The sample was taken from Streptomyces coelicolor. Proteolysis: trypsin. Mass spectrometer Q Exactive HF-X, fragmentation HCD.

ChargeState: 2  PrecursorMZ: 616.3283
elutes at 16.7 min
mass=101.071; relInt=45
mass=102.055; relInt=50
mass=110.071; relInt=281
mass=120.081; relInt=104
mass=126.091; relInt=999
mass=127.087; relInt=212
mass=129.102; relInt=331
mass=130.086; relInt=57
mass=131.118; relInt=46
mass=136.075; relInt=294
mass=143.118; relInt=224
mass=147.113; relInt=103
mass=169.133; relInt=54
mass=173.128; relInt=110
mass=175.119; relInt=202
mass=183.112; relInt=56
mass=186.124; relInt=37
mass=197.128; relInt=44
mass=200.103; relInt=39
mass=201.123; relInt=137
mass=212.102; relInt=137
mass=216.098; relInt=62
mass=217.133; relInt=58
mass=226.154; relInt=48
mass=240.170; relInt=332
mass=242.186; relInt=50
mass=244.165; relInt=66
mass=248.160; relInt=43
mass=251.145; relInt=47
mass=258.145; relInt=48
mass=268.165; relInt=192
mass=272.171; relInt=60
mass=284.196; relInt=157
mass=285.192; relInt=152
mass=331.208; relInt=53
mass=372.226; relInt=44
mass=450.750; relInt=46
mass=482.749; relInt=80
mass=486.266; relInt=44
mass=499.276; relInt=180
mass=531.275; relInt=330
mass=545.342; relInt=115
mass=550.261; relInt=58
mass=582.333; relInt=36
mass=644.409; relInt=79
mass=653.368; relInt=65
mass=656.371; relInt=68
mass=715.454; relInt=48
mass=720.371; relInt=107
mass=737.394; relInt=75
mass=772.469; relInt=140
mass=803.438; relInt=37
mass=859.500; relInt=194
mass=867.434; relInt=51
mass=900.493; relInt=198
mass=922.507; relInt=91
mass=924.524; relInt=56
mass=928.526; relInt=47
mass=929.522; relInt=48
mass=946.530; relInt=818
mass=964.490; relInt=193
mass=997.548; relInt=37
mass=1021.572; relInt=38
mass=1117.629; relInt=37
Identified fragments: 147.113 [y1+ +K] | 550.261 [y5+] | 720.371 [y7+ +GI] | 867.434 [y8+ +F] | 964.490 [y9+ +P] | 482.749 [y9++] | 531.275 [y10++ +P] | 268.165 [b2+ +K[Acetyl]P] | 129.102 [y1-H2O+] | 130.086 [y1-NH3+] | 186.124 [y2-H2O+] | 486.266 [y5-CH4SO+] | 656.371 [y7-CH4SO+] | 803.438 [y8-CH4SO+] | 900.493 [y9-CH4SO+] | 450.750 [y9-CH4SO++] | 997.548 [y10-CH4SO+] | 499.276 [y10-CH4SO++] | 143.118 [a1+] | 240.170 [a2+] | 101.071 [Q immonium] | 120.081 [F immonium] | 126.091 [K(ac)-NH3 immonium]
Sequences that fit:
1. K[Acetyl]PPFGIAQM[Oxidation]GK - 0.99
Mods: acetylation on K1 and oxidation on M9; Formula: C56H90N14O15S; Explained intensity: 46%; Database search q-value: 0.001; Precursor neutral mass: 1230.642 Da